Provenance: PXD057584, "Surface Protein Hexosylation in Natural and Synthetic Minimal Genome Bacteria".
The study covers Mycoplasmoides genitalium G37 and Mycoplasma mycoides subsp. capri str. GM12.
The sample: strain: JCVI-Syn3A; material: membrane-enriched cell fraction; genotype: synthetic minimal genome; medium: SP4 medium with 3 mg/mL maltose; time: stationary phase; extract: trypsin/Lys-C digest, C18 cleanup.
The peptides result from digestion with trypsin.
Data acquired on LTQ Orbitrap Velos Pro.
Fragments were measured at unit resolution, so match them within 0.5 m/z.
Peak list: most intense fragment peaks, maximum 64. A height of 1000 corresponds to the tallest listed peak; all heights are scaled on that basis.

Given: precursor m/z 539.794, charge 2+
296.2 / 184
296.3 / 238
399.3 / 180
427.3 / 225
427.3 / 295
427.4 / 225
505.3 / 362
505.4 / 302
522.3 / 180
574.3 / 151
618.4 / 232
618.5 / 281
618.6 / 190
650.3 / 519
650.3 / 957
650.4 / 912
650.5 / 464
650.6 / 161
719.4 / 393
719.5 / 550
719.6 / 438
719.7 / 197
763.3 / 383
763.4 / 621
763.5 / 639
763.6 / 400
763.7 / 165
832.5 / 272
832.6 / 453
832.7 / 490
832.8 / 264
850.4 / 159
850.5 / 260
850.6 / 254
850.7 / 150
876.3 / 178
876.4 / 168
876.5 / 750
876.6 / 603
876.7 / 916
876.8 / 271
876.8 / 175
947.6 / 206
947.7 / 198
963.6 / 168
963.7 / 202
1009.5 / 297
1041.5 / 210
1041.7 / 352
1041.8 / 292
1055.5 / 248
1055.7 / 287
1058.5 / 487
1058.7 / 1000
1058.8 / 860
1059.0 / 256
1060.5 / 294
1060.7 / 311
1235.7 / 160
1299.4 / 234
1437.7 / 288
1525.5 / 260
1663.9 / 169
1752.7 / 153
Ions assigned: y5 505.3; b5 574.3; y6 618.5; y7 719.5; y8 832.7; y9 947.6
Putative peptide: MDITIVTSAK
P(correct): 85%
Next best: another sequence or form (15%)
Elemental formula: C46H83N11O16S | Calculated monoisotopic mass: 1077.5740 Da | Cleavages seen: 5 of 9 | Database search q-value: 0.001 | Precursor neutral mass: 1077.573 Da | Peptide ends: one end was not made by the enzyme | Order not shown by the fragments: V6-K10